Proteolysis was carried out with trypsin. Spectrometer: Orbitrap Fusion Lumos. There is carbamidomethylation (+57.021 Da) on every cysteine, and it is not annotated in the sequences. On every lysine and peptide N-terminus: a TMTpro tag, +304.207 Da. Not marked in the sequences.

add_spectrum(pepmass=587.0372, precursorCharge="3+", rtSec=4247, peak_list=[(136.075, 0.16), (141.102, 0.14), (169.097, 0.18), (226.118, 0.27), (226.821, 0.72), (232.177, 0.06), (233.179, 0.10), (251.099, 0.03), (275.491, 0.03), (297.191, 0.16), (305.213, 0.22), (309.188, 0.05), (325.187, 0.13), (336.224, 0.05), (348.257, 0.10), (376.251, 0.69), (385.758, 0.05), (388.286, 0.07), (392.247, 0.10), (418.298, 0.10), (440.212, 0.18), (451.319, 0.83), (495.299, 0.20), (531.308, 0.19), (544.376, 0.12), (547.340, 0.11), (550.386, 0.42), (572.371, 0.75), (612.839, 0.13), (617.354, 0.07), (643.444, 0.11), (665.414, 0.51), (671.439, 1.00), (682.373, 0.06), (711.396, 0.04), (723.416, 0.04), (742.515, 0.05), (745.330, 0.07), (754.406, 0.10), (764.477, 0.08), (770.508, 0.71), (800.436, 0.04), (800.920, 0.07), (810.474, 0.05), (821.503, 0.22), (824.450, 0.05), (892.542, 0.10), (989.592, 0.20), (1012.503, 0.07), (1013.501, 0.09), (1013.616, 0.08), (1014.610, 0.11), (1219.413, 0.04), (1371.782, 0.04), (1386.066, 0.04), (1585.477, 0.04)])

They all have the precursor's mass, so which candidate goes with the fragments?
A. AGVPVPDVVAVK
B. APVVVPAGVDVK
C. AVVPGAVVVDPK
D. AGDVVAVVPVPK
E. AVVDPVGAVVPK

B, i.e. APVVVPAGVDVK. Count the b and y ions that match: 3 for A, 12 for B, 3 for C, 2 for D and 2 for E.

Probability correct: 0.99
Fragment assignments:
* 141.10 = internal PA-CO
* 169.10 = internal PA
* 226.12 = internal PAG
* 305.21 = tag ion
* 325.19 = internal VPAG
* 348.26 = a1
* 376.25 = b1
* 440.21 = internal PAGVD
* 451.32 = y1
* 495.30 = y7++
* 544.38 = a3
* 550.39 = y2
* 572.37 = b3
* 643.44 = a4
* 665.41 = y3
* 671.44 = b4
* 742.52 = a5
* 764.48 = y4
* 770.51 = b5
* 821.50 = y5
* 892.54 = y6
* 989.59 = y7